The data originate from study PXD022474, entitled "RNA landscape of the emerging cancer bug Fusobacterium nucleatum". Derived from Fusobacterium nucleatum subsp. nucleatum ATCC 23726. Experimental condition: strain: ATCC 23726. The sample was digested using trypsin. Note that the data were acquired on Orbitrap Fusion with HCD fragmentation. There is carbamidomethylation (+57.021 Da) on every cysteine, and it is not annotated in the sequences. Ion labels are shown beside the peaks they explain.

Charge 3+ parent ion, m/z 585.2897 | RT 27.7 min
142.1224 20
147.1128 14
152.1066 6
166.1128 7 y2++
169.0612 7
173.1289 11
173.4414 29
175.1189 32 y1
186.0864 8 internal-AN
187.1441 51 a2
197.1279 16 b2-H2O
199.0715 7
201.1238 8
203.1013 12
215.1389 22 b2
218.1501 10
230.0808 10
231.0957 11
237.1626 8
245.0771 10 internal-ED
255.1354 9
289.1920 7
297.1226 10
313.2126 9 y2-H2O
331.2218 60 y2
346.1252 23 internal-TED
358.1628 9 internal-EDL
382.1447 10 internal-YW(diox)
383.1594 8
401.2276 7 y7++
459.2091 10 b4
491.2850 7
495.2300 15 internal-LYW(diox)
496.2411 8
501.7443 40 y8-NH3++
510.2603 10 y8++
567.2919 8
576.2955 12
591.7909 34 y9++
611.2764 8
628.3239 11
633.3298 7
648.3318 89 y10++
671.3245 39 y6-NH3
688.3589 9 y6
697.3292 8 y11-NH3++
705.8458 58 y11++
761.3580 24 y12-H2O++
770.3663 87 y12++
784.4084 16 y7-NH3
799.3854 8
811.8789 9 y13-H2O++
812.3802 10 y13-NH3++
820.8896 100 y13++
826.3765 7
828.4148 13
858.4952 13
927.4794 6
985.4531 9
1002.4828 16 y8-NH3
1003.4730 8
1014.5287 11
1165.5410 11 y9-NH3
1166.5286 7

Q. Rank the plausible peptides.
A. ITEDLYW(diox)IGANDRR
Est. probability: 90%
Lower-ranked matches: n/a

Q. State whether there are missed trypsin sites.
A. The enzyme failed to cut after R13, giving a count of 1.

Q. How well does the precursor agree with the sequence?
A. Referenced to the computed m/z of 585.2883, the error is +2.4 ppm.

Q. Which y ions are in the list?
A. y1, y2, y6, y7, y8, y9, y10, y11, y12 and y13.